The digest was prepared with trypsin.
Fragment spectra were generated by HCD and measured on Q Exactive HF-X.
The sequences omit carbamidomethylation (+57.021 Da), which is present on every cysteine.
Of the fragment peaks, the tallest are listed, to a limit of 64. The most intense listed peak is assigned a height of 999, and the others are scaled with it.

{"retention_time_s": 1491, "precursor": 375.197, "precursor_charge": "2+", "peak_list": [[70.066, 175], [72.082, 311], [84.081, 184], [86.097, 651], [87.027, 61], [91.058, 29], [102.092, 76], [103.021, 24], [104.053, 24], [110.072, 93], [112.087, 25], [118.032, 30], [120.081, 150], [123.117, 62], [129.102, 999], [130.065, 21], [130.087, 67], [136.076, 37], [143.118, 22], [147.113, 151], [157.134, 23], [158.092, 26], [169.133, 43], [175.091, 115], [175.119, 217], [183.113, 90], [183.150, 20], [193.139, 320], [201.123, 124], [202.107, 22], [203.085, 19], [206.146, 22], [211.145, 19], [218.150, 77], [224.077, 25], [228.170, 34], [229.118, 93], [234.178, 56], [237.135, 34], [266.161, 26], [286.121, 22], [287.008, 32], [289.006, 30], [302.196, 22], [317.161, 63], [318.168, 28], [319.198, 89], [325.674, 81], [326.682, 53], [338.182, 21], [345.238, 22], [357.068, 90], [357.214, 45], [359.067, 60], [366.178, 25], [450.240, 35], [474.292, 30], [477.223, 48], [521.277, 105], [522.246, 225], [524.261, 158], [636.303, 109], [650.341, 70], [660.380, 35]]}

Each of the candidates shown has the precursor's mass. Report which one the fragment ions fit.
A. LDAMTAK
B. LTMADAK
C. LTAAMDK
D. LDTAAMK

A, which is LDAMTAK.

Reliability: 0.99
Fragment annotation: imm(K-NH3) = 84.081, imm(L/I) = 86.097, imm(M) = 104.053, y1-H2O+ = 129.102, y1-NH3+ = 130.087, y1+ = 147.113, a2+ = 201.123, y2+ = 218.150, b2+ = 229.118, y3+ = 319.198, y4+ = 450.240, y5+ = 521.277, y6+ = 636.303